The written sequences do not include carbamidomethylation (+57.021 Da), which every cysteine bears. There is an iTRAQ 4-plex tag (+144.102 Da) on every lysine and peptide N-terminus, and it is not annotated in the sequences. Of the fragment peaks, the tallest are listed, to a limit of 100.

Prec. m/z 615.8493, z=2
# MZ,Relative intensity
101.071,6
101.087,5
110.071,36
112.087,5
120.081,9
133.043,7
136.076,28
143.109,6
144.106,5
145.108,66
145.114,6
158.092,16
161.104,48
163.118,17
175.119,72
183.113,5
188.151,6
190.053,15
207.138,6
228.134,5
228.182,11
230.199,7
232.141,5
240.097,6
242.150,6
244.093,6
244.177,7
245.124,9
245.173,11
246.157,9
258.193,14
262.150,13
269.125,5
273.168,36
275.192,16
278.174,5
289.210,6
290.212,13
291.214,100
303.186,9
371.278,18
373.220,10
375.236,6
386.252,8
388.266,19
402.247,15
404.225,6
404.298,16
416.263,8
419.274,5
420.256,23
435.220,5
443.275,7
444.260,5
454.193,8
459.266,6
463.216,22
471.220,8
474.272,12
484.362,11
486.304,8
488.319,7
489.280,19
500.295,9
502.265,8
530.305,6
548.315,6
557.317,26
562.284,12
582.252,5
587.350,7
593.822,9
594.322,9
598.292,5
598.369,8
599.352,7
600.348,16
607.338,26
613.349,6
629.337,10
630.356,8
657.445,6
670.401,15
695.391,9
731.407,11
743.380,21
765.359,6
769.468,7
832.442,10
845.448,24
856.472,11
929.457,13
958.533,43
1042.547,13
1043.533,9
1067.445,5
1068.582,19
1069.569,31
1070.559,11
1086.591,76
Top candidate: QLNDQLISR, probability 99%
PTMs: only the fixed ones | Formula: C49[13C]3H91N16[15N]O17 | Calculated mass: 1229.6850 Da | Mass error: -0.8 ppm | Explained intensity: 30% | Bond coverage: 7 of 8 | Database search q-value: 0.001 | Protein: Trafficking protein particle complex 8 (Trappc8, A0A286YCX6) | Protein positions: 370-378 | Species: Mus musculus | Precursor neutral mass: 1229.684 Da
Peak annotations: 101.071 -> imm Q, 112.087 -> imm R-17, 145.108 -> whole tag, 158.092 -> y1-17, 175.119 -> y1, 245.124 -> y2-17, 245.173 -> a1, 262.150 -> y2, 273.168 -> b1, 375.236 -> y3, 386.252 -> b2, 471.220 -> internal LNDQ, 488.319 -> y4, 500.295 -> b3, 598.292 -> b4-17, 598.369 -> y5-18, 599.352 -> y5-17, 607.338 -> parent-17^2, 731.407 -> y6, 743.380 -> b5, 845.448 -> y7, 856.472 -> b6, 958.533 -> y8

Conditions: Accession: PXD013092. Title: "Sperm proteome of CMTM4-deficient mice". The sample is from Mus musculus. Sample details: material: sperm; itraq mix: Cmtm4 knockout and wild type. Enzymatic digestion was performed using trypsin. Instrument: Q Exactive.